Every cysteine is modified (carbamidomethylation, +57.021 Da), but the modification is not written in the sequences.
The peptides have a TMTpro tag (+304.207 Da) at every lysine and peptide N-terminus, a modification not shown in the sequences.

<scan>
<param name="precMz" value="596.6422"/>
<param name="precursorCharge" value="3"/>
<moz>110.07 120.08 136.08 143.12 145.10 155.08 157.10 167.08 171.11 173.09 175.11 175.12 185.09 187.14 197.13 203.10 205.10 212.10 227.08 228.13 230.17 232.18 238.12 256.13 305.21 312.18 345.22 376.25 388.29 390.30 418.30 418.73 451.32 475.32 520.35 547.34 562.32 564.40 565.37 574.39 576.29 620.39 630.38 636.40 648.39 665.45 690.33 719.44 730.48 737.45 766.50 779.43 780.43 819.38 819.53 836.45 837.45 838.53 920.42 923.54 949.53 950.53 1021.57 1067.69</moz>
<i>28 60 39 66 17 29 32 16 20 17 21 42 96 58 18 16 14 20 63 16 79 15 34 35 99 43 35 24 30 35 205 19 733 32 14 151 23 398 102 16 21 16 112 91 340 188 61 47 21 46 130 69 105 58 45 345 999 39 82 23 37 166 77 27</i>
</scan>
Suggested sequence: LFATMTENCAGLR [0.90]
Modifications: only the fixed ones
Bonds covered: 10 of 12
Measured neutral mass: 1786.905 Da
Order not shown by the fragments: C9-A10, G11-L12
Identified fragments:
m/z 120.08: imm F
m/z 175.12: y1
m/z 305.21: intact tag
m/z 345.22: y3
m/z 390.30: a1
m/z 418.30: b1
m/z 565.37: b2
m/z 576.29: y5
m/z 636.40: b3
m/z 690.33: y6
m/z 719.44: b4-H2O
m/z 737.45: b4
m/z 819.38: y7
m/z 920.42: y8

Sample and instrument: Digestion protease: trypsin. Analysis was carried out on Orbitrap Exploris 480. Processing: isotope clusters collapsed and converted to charge 1; other peaks left as measured.